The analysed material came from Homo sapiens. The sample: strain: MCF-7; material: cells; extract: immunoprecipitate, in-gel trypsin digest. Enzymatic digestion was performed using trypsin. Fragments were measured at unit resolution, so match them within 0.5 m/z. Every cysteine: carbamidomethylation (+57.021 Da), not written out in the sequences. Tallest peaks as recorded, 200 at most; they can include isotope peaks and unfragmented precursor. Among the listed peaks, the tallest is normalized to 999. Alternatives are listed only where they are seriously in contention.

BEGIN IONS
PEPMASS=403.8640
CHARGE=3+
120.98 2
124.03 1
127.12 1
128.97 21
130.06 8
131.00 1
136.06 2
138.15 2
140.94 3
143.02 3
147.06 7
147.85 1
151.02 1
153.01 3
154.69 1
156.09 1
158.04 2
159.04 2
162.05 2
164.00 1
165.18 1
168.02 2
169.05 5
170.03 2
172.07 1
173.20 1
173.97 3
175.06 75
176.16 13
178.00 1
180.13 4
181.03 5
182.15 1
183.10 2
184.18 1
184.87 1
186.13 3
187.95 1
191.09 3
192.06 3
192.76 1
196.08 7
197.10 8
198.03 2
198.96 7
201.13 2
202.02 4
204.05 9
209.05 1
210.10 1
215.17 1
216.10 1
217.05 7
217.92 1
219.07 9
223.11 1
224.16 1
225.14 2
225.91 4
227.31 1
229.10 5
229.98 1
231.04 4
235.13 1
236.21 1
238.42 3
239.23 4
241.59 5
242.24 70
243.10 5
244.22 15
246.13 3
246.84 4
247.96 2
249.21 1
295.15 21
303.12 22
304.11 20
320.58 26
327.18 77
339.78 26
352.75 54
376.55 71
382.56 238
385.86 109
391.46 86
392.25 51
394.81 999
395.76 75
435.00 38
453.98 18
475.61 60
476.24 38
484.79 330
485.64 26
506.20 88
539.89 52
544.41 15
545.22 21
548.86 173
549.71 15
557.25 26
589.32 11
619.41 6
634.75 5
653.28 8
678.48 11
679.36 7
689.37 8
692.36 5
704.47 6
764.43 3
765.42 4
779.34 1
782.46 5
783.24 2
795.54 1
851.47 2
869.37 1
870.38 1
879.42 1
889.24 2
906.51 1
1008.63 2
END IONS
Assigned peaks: y(1) at 175.06, b(2) at 242.24, y(5)++ at 327.18, b(6)++ at 352.75, y(6)-H2O++ at 382.56, y(6)++ or y(3) at 391.46, y(8)++ at 484.79, y(4) at 506.20, y(9)-H2O++ at 539.89, y(9)++ at 548.86, b(5) at 557.25
Ranking: {"LKVSEM[Oxidation]DSER": "99%"}
Mods: oxidation on M6 | Calculated monoisotopic mass: 1208.5707 Da | Precursor mass error: -0.4 ppm | Matched intensity: 39% | Protein match: Liprin-beta-1 (PPFIBP1, Q86W92) | Protein positions: 212-221 | Residues whose order the peaks leave open: V3-E5, D7-E9